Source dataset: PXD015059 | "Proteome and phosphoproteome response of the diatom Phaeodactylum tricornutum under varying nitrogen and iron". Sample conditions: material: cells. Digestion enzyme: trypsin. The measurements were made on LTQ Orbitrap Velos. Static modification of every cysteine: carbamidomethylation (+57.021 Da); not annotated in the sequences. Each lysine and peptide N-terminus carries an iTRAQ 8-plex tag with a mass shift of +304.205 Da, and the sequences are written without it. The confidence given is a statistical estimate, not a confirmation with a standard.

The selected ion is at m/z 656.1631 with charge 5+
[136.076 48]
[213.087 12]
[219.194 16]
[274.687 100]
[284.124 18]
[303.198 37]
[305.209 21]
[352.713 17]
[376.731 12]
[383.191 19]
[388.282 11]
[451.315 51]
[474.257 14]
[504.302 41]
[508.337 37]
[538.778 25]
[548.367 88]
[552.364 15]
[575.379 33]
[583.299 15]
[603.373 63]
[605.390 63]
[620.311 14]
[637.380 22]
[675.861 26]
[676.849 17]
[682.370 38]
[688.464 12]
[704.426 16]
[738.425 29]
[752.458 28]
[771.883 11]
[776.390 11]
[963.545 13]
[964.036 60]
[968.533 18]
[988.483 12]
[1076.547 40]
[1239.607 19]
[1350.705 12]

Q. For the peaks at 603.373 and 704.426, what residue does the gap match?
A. The gap is 101.053, which matches threonine (T), residue mass 101.048.

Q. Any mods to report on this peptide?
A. Negative.

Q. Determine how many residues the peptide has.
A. 23 residues.

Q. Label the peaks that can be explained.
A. 451.315 [y1 +K]; 548.367 [y2 +P]; 274.687 [y2(2+)]; 605.390 [y3 +G]; 303.198 [y3(2+)]; 752.458 [y4 +F]; 376.731 [y4(2+)]; 968.533 [y6 +SE]; 1350.705 [y10]; 675.861 [y10(2+)]; 504.302 [b3 +AGA]; 603.373 [b4 +V]; 704.426 [b5 +T]; 1076.547 [b8 +QDE]; 1239.607 [b9 +Y]; 964.036 [b13(2+)]; 575.379 [a4]; 213.087 [internal PD]; 284.124 [internal PDA]; 383.191 [internal PDAV]; 688.464 [internal LAAK]; 136.076 [immonium Y]; 305.209 [whole tag]

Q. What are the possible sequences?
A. AGAVTQDEYLAAKPDAVSEFGPK [0.99]

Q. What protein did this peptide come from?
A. DUF2470 domain-containing protein (PTTT1_LOCUS13247, A0A8J9X1S9), residues 63 to 85.

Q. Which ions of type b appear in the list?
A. b3, b4, b5, b8, b9 and b13.

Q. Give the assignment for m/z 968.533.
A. The annotation at m/z 968.533 is y6, which stands for the last 6 residues (SEFGPK), charge 1+.

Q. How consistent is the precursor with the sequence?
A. Compared with the calculated m/z (656.1634), the error amounts to -0.4 ppm.